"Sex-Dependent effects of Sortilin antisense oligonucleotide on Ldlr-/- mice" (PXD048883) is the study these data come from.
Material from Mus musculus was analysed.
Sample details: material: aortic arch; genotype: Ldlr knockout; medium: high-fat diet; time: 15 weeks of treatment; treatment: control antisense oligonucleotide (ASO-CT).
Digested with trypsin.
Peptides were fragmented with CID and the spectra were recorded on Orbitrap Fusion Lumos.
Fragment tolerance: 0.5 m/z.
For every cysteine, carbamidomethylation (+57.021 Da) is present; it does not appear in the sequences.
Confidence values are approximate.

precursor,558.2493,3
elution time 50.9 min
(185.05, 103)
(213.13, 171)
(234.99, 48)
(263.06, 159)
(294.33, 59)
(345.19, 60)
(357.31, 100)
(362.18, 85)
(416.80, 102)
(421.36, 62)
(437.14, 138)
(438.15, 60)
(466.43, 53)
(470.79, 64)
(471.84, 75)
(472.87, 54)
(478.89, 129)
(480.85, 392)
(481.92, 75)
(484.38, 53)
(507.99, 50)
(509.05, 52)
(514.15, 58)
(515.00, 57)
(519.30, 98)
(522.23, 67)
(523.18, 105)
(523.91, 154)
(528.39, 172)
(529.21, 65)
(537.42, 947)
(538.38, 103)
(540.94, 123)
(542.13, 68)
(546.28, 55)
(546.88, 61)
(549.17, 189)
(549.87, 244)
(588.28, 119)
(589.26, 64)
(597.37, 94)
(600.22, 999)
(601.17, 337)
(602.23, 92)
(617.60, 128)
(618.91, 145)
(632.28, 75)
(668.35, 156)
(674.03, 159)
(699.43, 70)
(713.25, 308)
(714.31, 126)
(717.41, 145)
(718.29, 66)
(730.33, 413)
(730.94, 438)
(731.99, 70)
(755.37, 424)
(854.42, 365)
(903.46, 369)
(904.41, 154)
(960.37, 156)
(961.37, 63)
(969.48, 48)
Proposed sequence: no peptide assigned
Observed mass: 1671.726 Da